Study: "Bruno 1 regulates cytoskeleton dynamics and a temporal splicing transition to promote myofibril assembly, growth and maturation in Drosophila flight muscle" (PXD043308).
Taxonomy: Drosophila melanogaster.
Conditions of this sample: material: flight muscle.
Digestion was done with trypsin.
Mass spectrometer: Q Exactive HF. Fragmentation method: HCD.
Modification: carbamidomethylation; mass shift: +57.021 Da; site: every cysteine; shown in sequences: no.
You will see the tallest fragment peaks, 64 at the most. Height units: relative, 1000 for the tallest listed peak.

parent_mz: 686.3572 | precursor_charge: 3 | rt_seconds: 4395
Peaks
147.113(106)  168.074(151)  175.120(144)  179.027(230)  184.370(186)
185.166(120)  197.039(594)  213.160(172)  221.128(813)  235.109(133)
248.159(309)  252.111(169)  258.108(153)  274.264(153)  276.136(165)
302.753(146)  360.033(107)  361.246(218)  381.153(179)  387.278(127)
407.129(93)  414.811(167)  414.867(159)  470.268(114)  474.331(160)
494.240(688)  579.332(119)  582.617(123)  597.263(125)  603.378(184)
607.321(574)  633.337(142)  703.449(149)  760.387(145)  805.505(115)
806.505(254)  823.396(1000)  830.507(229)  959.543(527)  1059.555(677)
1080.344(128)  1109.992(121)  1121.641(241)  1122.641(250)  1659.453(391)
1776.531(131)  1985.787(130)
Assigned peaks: y1 +K = 147.113; y2 +T = 248.159; y3 +L = 361.246; y4 +I = 474.331; y5 +E = 603.378; y7 +QV = 830.507; y8 +E = 959.543; b2 +HN = 252.111; b3 +E = 381.153; b4 +I = 494.240; b5 +I = 607.321; b7 +TD = 823.396
Interpretation: HNEIITDFQEQVEILTK
Match probability: 99%
Modified residues: none
Formula: C91H145N23O31
Monoisotopic mass: 2056.0477 Da
Bonds covered: 12 of 16
From protein: Paramyosin, long form (Prm, P35415)
Protein positions: 125-141
Taxon: Drosophila melanogaster
Order taken from the database: H1-N2, T6-D7, F8-Q9, Q11-V12